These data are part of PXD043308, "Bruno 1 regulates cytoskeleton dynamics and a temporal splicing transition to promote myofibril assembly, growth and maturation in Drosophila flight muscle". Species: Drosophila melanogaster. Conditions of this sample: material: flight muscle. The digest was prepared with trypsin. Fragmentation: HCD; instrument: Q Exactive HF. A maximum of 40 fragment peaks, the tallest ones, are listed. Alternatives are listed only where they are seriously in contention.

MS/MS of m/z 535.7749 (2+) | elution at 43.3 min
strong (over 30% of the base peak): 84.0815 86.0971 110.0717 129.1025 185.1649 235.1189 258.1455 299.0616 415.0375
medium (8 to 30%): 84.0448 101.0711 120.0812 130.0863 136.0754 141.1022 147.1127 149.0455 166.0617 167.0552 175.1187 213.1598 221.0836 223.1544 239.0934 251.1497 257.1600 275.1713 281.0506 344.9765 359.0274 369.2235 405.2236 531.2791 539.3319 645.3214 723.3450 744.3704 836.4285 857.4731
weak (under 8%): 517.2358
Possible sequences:
1. PHIWFDQK (0.98)
Modified residues: none
Chemical formula: C52H71N13O12
Calculated mass: 1069.5345 Da
Backbone bonds with an ion: 4 of 7
From protein: GH19483p (Dmel\CG9581, Q9W5W7)
Protein positions: 226-233
Order taken from the database: P1-H2, W4-D6
Ions assigned: immonium Q-NH3 = 84.0448; immonium K-NH3 = 84.0815; immonium L/I = 86.0971; immonium Q = 101.0711; immonium H = 110.0717; immonium F = 120.0812; y1-H2O = 129.1025; y1-NH3 = 130.0863; y1 = 147.1127; b2 = 235.1189; y2-H2O = 257.1600; y2-NH3 = 258.1455; y2 = 275.1713; y5 = 723.3450; y6 = 836.4285